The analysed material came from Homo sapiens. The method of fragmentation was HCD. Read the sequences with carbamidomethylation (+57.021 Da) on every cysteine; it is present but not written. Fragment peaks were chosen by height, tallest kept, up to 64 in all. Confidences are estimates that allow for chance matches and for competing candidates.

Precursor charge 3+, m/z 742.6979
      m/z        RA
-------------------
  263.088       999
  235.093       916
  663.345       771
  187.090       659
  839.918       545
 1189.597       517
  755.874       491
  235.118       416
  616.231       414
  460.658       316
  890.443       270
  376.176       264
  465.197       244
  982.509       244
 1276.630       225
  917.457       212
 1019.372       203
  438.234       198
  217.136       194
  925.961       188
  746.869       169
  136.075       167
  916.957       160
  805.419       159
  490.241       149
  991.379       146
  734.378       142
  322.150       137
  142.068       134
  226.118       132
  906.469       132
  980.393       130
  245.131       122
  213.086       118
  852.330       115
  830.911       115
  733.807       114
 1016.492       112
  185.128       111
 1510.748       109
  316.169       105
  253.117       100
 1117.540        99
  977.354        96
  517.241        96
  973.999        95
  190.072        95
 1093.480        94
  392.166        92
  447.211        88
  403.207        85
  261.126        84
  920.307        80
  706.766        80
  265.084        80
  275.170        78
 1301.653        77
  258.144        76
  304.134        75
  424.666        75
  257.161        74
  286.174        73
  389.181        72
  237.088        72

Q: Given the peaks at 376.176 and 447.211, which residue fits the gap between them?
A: Subtraction gives 71.035, which matches the residue mass of alanine (A) (71.037).

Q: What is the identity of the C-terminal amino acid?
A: Lysine, written K.

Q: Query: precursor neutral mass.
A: The neutral mass is 2225.072 Da, from (m/z − 1.00728) × 3.

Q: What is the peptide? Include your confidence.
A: MMIATPAPHSPWTAAPQYQK, probability 99%

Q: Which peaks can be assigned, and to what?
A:
* 136.08 = imm(Y)
* 185.13 = internal-IA
* 217.14 = internal-MI-CO
* 226.12 = internal-PQ
* 235.09 = a2
* 235.12 = internal-PH
* 245.13 = internal-MI
* 257.16 = y2-H2O
* 258.14 = y2-NH3
* 263.09 = b2
* 275.17 = y2
* 286.17 = internal-IAT
* 316.17 = internal-MIA
* 322.15 = internal-PHS
* 376.18 = b3
* 389.18 = internal-PQY
* 403.21 = internal-PAPH
* 438.23 = y3
* 447.21 = b4
* 490.24 = internal-PAPHS
* 517.24 = internal-PQYQ
* 663.35 = y5
* 734.38 = y6
* 755.87 = y13 2+
* 805.42 = y7
* 839.92 = y15 2+
* 890.44 = y16 2+
* 906.47 = y8
* 916.96 = y17-H2O 2+
* 917.46 = y17-NH3 2+
* 925.96 = y17 2+
* 974.00 = y18-NH3 2+
* 982.51 = y18 2+
* 1189.60 = y10
* 1276.63 = y11
* 1510.75 = y13

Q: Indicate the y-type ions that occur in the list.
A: y2, y3, y5, y6, y7, y8, y10, y11, y13, y15, y16, y17 and y18.

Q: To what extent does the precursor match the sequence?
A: The theoretical m/z is 742.6993, which gives an error of -1.9 ppm.

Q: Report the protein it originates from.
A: N-acetylglucosamine-6-sulfatase (GNS, P15586), residues 227 to 246.

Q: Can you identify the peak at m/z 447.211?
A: At m/z 447.211: b4, corresponding to the first 4 residues (MMIA), charge 1+.